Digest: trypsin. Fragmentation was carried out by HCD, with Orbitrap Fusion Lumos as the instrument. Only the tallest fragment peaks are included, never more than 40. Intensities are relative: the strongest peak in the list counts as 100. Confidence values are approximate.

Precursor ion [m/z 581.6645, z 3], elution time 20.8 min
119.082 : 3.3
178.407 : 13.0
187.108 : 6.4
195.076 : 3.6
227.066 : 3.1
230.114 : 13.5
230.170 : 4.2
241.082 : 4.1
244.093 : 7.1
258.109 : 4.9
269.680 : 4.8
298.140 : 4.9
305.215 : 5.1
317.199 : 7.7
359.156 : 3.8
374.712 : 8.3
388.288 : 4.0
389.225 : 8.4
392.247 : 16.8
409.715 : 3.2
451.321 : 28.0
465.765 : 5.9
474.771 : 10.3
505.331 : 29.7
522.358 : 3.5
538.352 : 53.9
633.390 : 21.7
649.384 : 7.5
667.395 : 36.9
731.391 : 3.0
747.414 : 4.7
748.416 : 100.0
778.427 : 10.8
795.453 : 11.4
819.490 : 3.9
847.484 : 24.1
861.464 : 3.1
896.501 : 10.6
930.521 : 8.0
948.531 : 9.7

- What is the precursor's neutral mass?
  Taking the proton mass 1.00728 off the m/z and then multiplying by 3 gives 1741.972 Da.

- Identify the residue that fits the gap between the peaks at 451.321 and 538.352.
  Observed 87.031, residue mass 87.032, matched to serine (S).

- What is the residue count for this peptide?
  Residue count: 10.

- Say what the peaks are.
  451.321 (y1 +K[TMTpro]), 538.352 (y2 +S), 269.680 (y2++), 667.395 (y3 +E), 795.453 (y4 +Q), 896.501 (y5 +T), 392.247 (b1 +[TMTpro]-S), 505.331 (b2 +I), 633.390 (b3 +Q), 748.416 (b4 +D), 847.484 (b5 +V), 948.531 (b6 +T), 649.384 (y3-H2O), 778.427 (y4-NH3), 389.225 (y4-H2O++), 731.391 (b4-NH3), 930.521 (b6-H2O), 819.490 (a5), 230.114 (internal TQ), 244.093 (internal QD), 258.109 (internal QE), 359.156 (internal TQE), 305.215 (intact tag)

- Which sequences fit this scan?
  [TMTpro]-SIQDVTQESK[TMTpro]
Est. probability: 0.99

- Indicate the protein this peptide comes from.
  Extended synaptotagmin-1 (ESYT1, Q9BSJ8), residues 506 to 515.

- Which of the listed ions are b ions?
  b1, b2, b3, b4, b5 and b6.